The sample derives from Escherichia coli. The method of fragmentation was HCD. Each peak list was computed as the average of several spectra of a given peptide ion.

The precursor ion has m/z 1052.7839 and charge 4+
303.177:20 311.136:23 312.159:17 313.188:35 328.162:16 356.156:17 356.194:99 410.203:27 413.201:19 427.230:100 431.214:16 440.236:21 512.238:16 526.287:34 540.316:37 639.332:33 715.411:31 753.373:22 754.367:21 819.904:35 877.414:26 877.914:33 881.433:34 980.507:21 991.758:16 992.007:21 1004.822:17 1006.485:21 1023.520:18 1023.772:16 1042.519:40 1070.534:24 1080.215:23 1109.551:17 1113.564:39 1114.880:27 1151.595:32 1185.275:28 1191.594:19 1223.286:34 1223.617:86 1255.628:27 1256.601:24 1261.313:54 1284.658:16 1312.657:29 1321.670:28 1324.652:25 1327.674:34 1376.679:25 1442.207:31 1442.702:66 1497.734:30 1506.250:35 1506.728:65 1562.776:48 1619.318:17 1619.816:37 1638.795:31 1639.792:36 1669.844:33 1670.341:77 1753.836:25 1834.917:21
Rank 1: VQQAIDTITLLQMEIEELKEKN(deam)N(deam)SLSQEVQNAQHQR (confidence 0.99)
Modifications: deamidation on N22 and deamidation on N23
Elemental formula: C177H295N51O65S
Calculated monoisotopic mass: 4207.1067 Da
Explained intensity: 62%
Backbone bonds with an ion: 25 of 35
Protein match: Cell division protein ZapB (zapB, P0AF36)
Protein positions: 15-50
Organism: Escherichia coli
Stretches of unproven order: V1-Q2, Q12-E14, I15-E16, E17-L18, E20-K21, N23-L25, A32-Q33, Q35-R36
Peak assignments: [(303.177, "y2"), (313.188, "int(QAI)"), (328.162, "int(QQA)"), (356.194, "b3"), (410.203, "b4-NH3"), (413.201, "y10(3+)"), (427.230, "b4"), (431.214, "int(DTIT)"), (440.236, "y3"), (540.316, "b5"), (639.332, "y5"), (753.373, "y6"), (754.367, "y13-NH3(2+)"), (877.914, "y15(2+)"), (881.433, "y7"), (980.507, "y8"), (1004.822, "y25(3+)"), (1006.485, "y17(2+)"), (1042.519, "y26(3+)"), (1070.534, "y18(2+)"), (1080.215, "y27(3+)"), (1109.551, "y9"), (1151.595, "y29(3+)"), (1185.275, "y30(3+)"), (1191.594, "y20(2+)"), (1223.617, "y31(3+)"), (1261.313, "y32(3+)"), (1312.657, "y22(2+)"), (1324.652, "y11"), (1327.674, "y34(3+)"), (1497.734, "y25-H2O(2+)"), (1506.728, "y25(2+)"), (1619.816, "y27(2+)"), (1639.792, "y14"), (1670.341, "y28(2+)"), (1834.917, "y31(2+)")]